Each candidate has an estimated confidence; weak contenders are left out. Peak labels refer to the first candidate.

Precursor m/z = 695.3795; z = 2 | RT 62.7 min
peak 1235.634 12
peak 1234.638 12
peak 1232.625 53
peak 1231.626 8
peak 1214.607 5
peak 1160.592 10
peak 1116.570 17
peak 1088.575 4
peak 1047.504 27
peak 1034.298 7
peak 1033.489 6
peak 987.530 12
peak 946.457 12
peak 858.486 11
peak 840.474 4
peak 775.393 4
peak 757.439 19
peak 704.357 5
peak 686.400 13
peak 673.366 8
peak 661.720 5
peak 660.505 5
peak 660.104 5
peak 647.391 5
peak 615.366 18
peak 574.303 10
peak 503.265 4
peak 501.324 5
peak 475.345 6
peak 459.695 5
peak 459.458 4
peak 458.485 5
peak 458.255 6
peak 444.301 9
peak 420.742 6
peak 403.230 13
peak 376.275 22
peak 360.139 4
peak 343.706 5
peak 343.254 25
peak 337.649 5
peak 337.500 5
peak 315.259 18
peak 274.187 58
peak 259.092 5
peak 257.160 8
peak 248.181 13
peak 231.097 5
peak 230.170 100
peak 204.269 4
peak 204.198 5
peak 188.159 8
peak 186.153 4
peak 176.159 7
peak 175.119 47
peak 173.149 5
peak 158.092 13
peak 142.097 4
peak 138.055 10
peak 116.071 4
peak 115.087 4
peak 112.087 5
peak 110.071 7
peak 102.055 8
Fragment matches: y1 175.119; y2 274.187; y3 403.230; y6 704.357; y7 775.393; y9 946.457; y10 1047.504; b1 343.254; b2 444.301; b3 501.324; b4 615.366; b5 686.400; b6 757.439; b7 858.486; b8 987.530; b9 1116.570; y1-NH3 158.092; y2-NH3 257.160; b7-H2O 840.474; a1 315.259; a9 1088.575; internal-TE 231.097; internal-EE 259.092; internal-TEE 360.139; imm. E 102.055; imm. R-NH3 112.087; cleaved tag 230.170
Interpretation: [+229.1629]-LTGNAATEEVR [confident, 99%]
Chemical formula: C55[13C]4H101N16[15N]O21
Calculated monoisotopic mass: 1388.7462 Da
Precursor error: -1.3 ppm
Explained intensity: 61%
Backbone bonds with an ion: 10 of 10
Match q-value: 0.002
Protein match: Collagen alpha-1(XII) chain (Col12a1, Q60847)
Position in protein: 804-814
Precursor neutral mass: 1388.744 Da
Peptide ends: one end was not made by the enzyme
Order not fixed by the main ion series: none

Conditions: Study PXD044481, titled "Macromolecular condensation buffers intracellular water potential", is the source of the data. The analysed material came from Mus musculus. Recorded for this sample: material: primary lung fibroblasts; tmt channels: control, hypoosmotic, hyperosmotic, low temperature, high temperature (duplicates) mixed in one run. The peptides come from proteins digested with trypsin. Fragmentation was carried out by HCD, with Q Exactive as the instrument.